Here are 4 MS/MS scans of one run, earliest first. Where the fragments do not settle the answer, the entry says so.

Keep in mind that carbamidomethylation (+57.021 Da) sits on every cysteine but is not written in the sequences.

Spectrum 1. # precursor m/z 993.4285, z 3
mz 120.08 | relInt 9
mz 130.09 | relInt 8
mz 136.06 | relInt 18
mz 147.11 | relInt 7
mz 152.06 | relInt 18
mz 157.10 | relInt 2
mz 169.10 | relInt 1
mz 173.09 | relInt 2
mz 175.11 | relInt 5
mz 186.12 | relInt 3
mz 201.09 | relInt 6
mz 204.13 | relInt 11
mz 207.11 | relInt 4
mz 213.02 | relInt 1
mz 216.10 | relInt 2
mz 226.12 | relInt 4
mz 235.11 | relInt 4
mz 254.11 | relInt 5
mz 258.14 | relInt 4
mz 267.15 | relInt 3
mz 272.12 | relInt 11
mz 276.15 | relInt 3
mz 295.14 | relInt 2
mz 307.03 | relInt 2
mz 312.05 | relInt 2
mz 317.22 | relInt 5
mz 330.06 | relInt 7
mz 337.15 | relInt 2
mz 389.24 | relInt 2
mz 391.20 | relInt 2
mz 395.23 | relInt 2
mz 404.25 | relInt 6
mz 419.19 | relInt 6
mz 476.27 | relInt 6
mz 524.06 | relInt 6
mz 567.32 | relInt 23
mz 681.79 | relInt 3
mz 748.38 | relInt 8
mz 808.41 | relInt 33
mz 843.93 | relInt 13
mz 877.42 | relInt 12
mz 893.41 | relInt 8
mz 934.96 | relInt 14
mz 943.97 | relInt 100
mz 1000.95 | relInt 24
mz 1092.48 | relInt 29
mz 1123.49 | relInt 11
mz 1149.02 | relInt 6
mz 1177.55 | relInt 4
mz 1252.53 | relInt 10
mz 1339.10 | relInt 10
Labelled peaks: 147.11 (y1); 276.15 (y2); 389.24 (y3); 476.27 (y4); 748.38 (y7); 877.42 (y8); 1123.49 (y10); 1252.53 (y11); 1000.95 (y17++); 130.09 (y1-NH3); 258.14 (y2-H2O); 681.79 (y12-H2O++); 1092.48 (y19-H3PO4++); 1149.02 (y20-H3PO4++); 272.12 (b3-H2O); 419.19 (b4-H2O); 120.08 (immonium F)
Peptide: TTSFFLNS(ph)PEKEHQEMDEGSQSLEK (90%)
Calculated monoisotopic mass: 2977.2689 Da; Taxon: Homo sapiens

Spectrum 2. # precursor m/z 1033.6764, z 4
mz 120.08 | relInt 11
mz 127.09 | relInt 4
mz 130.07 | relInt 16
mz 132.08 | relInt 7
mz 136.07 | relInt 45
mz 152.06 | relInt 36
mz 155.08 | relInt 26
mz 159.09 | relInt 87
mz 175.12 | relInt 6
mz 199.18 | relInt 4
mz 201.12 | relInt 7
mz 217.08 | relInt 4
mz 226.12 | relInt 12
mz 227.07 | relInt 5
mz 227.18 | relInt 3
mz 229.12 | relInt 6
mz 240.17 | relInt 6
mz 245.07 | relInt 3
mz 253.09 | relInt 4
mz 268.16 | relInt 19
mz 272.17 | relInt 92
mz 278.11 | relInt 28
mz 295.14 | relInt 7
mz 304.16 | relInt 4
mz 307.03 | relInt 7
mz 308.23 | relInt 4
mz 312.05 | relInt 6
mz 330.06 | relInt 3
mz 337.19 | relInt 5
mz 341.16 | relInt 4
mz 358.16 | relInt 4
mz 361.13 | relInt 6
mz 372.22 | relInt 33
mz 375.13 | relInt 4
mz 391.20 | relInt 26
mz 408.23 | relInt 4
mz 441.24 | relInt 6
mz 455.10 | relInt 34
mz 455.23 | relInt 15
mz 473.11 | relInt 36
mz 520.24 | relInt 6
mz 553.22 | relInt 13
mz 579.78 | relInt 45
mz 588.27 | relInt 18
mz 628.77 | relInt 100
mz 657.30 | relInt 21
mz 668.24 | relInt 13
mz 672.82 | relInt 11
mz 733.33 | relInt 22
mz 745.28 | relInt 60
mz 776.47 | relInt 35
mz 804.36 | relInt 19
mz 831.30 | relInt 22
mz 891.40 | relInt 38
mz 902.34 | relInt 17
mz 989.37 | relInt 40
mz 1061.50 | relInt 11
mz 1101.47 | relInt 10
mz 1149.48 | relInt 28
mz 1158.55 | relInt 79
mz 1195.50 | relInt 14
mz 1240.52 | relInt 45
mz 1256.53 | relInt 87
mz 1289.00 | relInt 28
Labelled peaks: 175.12 (y1); 272.17 (y2); 553.22 (y4); 668.24 (y5); 831.30 (y6); 902.34 (y7); 989.37 (y8); 1256.53 (y11); 628.77 (y11++); 217.08 (b2); 745.28 (b6); 1289.00 (b23++); 455.23 (y4-H3PO4); 733.33 (y6-H3PO4); 804.36 (y7-H3PO4); 891.40 (y8-H3PO4); 1061.50 (y10-H3PO4); 1158.55 (y11-H3PO4); 579.78 (y11-H3PO4++); 672.82 (y12-H3PO4++); 1240.52 (b11-H3PO4); 127.09 (internal PG-CO); 155.08 (internal PG); 201.12 (internal SI); 227.07 (internal DE-H2O); 229.12 (internal ID); 245.07 (internal DE); 253.09 (internal HD); 268.16 (internal PGL); 358.16 (internal IDE); 361.13 (internal TSGD); 120.08 (immonium F); 159.09 (immonium W)
Peptide: DTFEHDPS(ph)ESIDEFNKSSATSGDIWPGLSAYDNS(ph)PR (35%); alternatively DTFEHDPSES(ph)IDEFNKSSATSGDIWPGLSAYDNS(ph)PR (30%); alternatively DTFEHDPSESIDEFNKSS(ph)ATSGDIWPGLSAYDNS(ph)PR (5%); alternatively DTFEHDPSESIDEFNKS(ph)SATSGDIWPGLSAYDNS(ph)PR (5%)
Too few site-determining ions to place the modification firmly.

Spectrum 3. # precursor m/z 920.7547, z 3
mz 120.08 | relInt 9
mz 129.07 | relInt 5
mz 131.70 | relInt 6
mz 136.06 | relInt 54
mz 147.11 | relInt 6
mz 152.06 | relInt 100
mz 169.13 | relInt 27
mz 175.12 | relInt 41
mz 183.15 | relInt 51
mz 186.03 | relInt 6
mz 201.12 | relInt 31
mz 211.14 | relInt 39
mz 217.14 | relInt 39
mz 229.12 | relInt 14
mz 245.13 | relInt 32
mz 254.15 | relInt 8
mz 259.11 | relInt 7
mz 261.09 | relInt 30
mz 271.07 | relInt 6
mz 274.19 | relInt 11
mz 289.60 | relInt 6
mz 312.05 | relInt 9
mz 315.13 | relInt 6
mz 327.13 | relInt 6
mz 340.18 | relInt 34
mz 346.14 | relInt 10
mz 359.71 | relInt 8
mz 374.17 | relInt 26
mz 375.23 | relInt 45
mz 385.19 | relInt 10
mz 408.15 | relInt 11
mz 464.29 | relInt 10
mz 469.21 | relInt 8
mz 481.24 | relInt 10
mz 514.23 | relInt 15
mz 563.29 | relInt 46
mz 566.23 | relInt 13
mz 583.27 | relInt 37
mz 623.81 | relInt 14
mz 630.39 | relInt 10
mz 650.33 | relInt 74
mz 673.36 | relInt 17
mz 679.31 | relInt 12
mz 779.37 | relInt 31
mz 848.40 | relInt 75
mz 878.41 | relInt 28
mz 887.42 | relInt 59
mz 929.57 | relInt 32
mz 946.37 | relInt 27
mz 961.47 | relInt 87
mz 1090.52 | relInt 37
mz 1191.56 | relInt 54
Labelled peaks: 175.12 (y1); 274.19 (y2); 375.23 (y3); 563.29 (y5); 650.33 (y6); 779.37 (y7); 946.37 (y8); 245.13 (b2); 374.17 (b3); 679.31 (b6); 848.40 (y8-H3PO4); 961.47 (y9-H3PO4); 481.24 (y9-H3PO4++); 1090.52 (y10-H3PO4); 1191.56 (y11-H3PO4); 887.42 (y16-H3PO4++); 217.14 (a2); 183.15 (internal PL-CO); 201.12 (internal TV); 211.14 (internal PL); 261.09 (internal ME); 340.18 (internal PLE); 408.15 (internal MEF); 583.27 (internal PLENE); 120.08 (immonium F)
Peptide: IMEFSAPLPLENETEIS(ph)ESGMTVR (99%)
Calculated monoisotopic mass: 2759.2435 Da; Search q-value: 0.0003; Taxon: Homo sapiens

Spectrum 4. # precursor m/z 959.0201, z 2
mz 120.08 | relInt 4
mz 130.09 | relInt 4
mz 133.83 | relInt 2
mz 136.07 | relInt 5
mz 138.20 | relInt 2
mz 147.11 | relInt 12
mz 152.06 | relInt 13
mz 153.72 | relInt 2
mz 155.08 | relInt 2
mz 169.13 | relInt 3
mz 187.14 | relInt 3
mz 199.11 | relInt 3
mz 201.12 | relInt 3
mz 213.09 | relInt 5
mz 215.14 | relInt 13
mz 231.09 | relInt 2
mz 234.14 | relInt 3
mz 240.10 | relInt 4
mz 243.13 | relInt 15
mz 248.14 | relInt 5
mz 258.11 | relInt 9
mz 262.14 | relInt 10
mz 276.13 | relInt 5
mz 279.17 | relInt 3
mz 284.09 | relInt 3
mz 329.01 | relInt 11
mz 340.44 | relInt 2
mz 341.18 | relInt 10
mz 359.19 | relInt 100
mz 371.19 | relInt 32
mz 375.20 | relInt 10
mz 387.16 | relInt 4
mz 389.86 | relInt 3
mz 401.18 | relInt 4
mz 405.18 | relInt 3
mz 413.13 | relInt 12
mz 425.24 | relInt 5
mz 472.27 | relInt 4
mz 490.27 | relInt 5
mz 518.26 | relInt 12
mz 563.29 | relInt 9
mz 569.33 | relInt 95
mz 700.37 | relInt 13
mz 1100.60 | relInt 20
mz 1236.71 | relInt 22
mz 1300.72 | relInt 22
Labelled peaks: 147.11 (y1); 262.14 (y2); 359.19 (y3); 472.27 (y4); 569.33 (y5); 1100.60 (y10); 1300.72 (y12); 243.13 (b2); 371.19 (b3); 518.26 (b4); 130.09 (y1-NH3); 341.18 (y3-H2O); 1236.71 (y12-CH4SO); 215.14 (a2); 490.27 (a4); 201.12 (internal SI); 213.09 (internal PD); 240.10 (internal EQ-H2O); 248.14 (internal QF-CO); 258.11 (internal EQ); 276.13 (internal QF); 375.20 (internal QFV); 120.08 (immonium F)
Peptide: LEQFVSILM(ox)ASIPLPDK (99%)
Calculated monoisotopic mass: 1916.0329 Da; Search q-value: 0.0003; Taxon: Homo sapiens

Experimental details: The sample is from Homo sapiens. Protein digestion was performed with trypsin. For these measurements the instrument was Q Exactive Plus.